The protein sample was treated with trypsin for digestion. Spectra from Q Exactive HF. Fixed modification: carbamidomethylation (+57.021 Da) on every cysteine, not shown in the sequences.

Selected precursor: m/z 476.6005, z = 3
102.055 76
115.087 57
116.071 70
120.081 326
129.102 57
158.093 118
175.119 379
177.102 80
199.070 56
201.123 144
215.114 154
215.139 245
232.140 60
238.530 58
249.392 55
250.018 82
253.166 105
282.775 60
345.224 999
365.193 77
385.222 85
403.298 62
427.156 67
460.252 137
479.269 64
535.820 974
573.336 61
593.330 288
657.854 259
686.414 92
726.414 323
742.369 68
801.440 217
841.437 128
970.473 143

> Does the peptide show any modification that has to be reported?
No, there is none to report.

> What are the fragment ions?
175.12: y1
232.14: y2
345.22: y3
460.25: y4
573.34: y5
686.41: y6
801.44: y7
479.27: y8++
535.82: y9++
593.33: y10++
657.85: y11++
742.37: b6
158.09: y1-NH3
215.11: y2-NH3
215.14: a2
385.22: int DIR
102.06: imm(E)

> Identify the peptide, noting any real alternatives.
IEDIRDLLDIGR - 99%

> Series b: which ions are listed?
b6.